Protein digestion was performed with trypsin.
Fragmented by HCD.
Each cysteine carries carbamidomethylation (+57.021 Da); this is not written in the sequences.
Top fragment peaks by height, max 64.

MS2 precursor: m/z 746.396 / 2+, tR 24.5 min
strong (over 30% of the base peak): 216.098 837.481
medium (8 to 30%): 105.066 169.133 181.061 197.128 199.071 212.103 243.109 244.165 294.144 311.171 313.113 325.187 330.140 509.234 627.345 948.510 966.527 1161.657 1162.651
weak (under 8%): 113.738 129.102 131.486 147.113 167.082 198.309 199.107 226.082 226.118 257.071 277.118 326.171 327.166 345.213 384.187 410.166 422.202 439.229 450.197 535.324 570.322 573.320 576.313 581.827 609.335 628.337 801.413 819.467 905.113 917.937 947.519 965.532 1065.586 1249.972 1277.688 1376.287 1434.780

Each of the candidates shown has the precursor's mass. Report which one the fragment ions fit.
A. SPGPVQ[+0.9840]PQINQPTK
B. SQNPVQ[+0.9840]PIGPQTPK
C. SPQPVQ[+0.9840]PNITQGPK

SQNPVQ[+0.9840]PIGPQTPK (B).

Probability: 99%
Assignments: 837.481 = y8; 216.098 = b2; 627.345 = y6; 1162.651 = y11; 330.140 = b3; 244.165 = y2; 169.133 = PV-CO internal; 948.510 = y9-H2O; 966.527 = y9; 199.071 = b2-NH3; 311.171 = NPV internal; 197.128 = PV internal; 313.113 = b3-NH3; 212.103 = NP internal; 509.234 = b5-NH3; 243.109 = QN internal; 581.827 = y11++; 570.322 = y5; 129.102 = y1-H2O; 345.213 = y3; 326.171 = PVQ[+0.9840] internal; 384.187 = GPQT internal; 439.229 = QNPV internal; 819.467 = y8-H2O; 1065.586 = y10; 226.118 = PQ internal; 410.166 = b4-NH3; 327.166 = PQT internal; 147.113 = y1; 609.335 = y6-H2O; 199.107 = TP internal